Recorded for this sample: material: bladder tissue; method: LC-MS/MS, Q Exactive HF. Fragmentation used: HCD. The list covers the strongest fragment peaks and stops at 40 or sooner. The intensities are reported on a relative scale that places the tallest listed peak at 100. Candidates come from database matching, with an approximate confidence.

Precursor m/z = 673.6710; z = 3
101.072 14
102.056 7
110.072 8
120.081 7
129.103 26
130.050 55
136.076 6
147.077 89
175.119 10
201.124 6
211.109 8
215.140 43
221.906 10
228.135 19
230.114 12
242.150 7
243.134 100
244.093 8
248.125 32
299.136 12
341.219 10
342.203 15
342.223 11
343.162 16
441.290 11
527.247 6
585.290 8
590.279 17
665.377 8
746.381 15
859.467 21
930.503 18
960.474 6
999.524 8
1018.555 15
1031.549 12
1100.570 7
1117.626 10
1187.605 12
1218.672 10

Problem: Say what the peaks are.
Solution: b2 (243.134) | y1 (147.077) | y1-NH3 (130.050) | a2 (215.140) | y2 (248.125) | y8 (859.467) | internal-VQ (228.135) | y9 (930.503) | y6 (590.279) | internal-VQD (343.162) | y7 (746.381) | b3 (342.203) | Q immonium (101.072) | y10 (1031.549) | y2-H2O (230.114) | b5 (585.290) | internal-QD (244.093) | E immonium (102.056)

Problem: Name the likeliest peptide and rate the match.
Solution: IEVQDTSGGTTALRPSASTQ - high, 99%

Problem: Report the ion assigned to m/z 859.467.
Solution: The identity of the m/z 859.467 peak is y8: the last 8 residues (LRPSASTQ), charge 1+.

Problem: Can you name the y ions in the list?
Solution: y1, y2, y6, y7, y8, y9 and y10.